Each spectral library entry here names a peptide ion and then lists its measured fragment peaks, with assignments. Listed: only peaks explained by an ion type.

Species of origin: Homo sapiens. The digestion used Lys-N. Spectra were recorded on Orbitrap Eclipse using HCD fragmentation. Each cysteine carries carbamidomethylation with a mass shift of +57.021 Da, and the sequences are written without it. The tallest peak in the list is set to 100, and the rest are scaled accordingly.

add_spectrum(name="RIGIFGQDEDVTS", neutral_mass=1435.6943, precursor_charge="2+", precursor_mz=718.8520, ms2=[
    (120.08, 14.1, "immonium F"),
    (173.13, 5.4, "int VT-CO"),
    (189.09, 8.1, "y2-H2O"),
    (201.12, 4.4, "int VT"),
    (207.10, 26.0, "y2"),
    (245.08, 5.8, "int DE"),
    (360.10, 4.9, "int DED"),
    (440.30, 11.8, "b4"),
    (566.27, 6.8, "b10 2+"),
    (587.37, 18.3, "b5"),
    (666.33, 8.3, "b12 2+"),
    (772.45, 8.6, "b7"),
    (887.47, 14.0, "b8"),
    (1016.52, 8.6, "b9"),
    (1131.54, 100.0, "b10"),
    (1230.60, 19.8, "b11")
])
Certainty: 99%